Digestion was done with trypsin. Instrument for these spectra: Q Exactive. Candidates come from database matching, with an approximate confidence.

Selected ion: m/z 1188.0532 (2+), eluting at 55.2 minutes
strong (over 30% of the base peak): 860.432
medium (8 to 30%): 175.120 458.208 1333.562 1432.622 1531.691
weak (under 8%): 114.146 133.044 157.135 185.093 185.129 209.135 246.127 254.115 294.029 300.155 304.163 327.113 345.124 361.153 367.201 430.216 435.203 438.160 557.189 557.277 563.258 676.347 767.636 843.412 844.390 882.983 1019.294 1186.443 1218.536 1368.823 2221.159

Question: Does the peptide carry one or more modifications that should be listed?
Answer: Affirmative: carbamidomethylation on C7.

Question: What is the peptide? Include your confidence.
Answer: LADSPSC(+57.02)IVVDENDPSLQMER, probability 99%

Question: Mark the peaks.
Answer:
y7 860.432
y12 1432.622
int. PSC(+57.02)I 458.208
y11 1333.562
y1 175.120
y13 1531.691
int. PSC(+57.02)IV 557.277
y10 1218.536
int. PSC(+57.02) 345.124
int. PSC(+57.02)-H2O 327.113
int. SP 185.093
y7-NH3 843.412
y5 676.347
b8 844.390
b2 185.129
y3 435.203
y4 563.258
b3 300.155
int. SC(+57.02)I 361.153
a2 157.135
y2 304.163
immonium C(cam) 133.044

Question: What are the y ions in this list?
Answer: y1, y2, y3, y4, y5, y7, y10, y11, y12 and y13.

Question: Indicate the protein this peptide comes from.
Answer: Chaperone protein HtpG (htpG, A0AA87NRT2, Treponema medium), residues 544 to 564.

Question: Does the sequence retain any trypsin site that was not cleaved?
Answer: No site was missed.

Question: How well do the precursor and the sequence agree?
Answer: Referenced to the computed m/z of 1188.0463, the error is +5.8 ppm.